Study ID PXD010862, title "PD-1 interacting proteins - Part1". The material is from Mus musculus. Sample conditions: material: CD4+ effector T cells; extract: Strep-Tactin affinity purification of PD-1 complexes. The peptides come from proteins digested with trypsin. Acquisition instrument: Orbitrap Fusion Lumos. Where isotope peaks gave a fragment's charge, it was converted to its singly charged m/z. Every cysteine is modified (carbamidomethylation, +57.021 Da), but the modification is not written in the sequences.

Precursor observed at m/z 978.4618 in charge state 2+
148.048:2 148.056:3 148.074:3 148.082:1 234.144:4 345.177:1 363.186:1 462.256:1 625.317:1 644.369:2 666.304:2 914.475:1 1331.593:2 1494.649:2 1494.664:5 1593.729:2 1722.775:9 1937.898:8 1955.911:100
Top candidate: AVIHYRDDETMYVESK
Assignment confidence: high
Mods: none
Calculated mass: 1954.9095 Da
Backbone bonds with an ion: 4 of 15
Observed mass: 1954.909 Da
Peak labels:
ion	m/z
y2	234.14
y3	363.19
y4	462.26
y5	625.32
b11	1331.59
b11^2	666.30
b12	1494.66
b13	1593.73
b14	1722.78
y3-H2O	345.18
precursor	1955.91